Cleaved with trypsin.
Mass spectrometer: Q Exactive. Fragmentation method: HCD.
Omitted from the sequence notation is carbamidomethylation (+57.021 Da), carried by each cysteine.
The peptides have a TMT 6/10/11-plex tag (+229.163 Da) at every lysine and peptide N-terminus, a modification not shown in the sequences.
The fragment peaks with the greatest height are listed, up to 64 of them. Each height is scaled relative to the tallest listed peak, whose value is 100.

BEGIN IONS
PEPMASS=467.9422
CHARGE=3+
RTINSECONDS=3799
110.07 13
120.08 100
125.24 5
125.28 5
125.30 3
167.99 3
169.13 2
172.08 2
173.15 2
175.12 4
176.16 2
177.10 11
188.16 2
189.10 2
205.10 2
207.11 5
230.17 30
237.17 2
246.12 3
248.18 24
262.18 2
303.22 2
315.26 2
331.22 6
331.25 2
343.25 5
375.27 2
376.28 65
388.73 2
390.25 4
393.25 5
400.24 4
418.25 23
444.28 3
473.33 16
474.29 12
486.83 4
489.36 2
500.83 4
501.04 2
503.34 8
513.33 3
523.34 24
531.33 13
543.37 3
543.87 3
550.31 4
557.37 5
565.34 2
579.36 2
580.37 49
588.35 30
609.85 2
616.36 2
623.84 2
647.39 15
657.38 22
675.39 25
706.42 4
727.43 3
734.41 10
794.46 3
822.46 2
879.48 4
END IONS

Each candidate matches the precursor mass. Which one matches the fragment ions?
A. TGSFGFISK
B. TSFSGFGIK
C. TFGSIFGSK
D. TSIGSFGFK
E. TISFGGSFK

D, peptide TSIGSFGFK. Matches among the b and y ions: 2 for A, 4 for B, 2 for C, 12 for D and 6 for E.

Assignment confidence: firm
Peak assignments: 376.28 -> y1; 523.34 -> y2; 262.18 -> y2++; 580.37 -> y3; 727.43 -> y4; 331.22 -> b1; 418.25 -> b2; 531.33 -> b3; 588.35 -> b4; 675.39 -> b5; 822.46 -> b6; 879.48 -> b7; 400.24 -> b2-H2O; 657.38 -> b5-H2O; 303.22 -> a1; 390.25 -> a2; 503.34 -> a3; 647.39 -> a5; 794.46 -> a6; 177.10 -> internal FG-CO; 205.10 -> internal FG; 120.08 -> imm F; 230.17 -> cleaved tag